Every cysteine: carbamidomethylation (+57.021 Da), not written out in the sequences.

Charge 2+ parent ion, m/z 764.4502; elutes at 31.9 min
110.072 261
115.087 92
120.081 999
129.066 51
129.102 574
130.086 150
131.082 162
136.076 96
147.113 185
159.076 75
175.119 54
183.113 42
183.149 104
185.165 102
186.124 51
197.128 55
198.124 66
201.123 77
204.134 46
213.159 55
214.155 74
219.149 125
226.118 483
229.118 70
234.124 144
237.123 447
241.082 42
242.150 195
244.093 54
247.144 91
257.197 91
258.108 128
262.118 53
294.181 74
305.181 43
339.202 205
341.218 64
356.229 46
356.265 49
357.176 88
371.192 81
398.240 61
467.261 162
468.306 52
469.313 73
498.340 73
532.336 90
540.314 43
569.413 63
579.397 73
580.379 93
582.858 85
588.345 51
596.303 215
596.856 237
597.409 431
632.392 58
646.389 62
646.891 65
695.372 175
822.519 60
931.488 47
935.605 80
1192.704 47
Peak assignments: {"y2 +FA": 237.12, "y8": 931.49, "b2 +KK": 257.20, "b4 +QI": 498.34, "b5 +V": 597.41, "b7 +PQ": 822.52, "b8 +L": 935.61, "b8++": 468.31, "b9++ +Q": 532.34, "b10 +E": 1192.70, "b10++": 596.86, "b11++ +V": 646.39, "b5-H2O": 579.40, "b5-NH3": 580.38, "b10-NH3++": 588.35, "a5": 569.41, "internal-PQL": 339.20, "internal-QIV": 341.22, "internal-QEV": 357.18, "internal-LQE": 371.19, "internal-PQLQ": 467.26, "internal-KQIV": 469.31, "internal-PQLQE": 596.30, "internal-PQLQEV": 695.37, "imm(F)": 120.08, "b11++ isotope": 646.89}
Leading candidate: KKQIVPQLQEVFA - 99%
Elemental formula: C71H118N18O19
Calculated monoisotopic mass: 1526.8821 Da
Precursor error: +2.5 ppm
Intensity explained: 49%
From protein: inorganic diphosphatase (ppaC, B6ES08)
Location: 294-306
Species: Aliivibrio salmonicida
Stretches of unproven order: Q3-I4, P6-Q7, F12-A13

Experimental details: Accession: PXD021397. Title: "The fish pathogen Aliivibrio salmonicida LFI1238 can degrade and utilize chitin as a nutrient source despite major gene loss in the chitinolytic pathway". The sample was sourced from Aliivibrio salmonicida LFI1238. Recorded for this sample: strain: LFI1238; medium: minimal medium with 1% beta-chitin as sole carbon source; time: mid-exponential phase. The peptides result from digestion with trypsin. Measured on Q Exactive (HCD).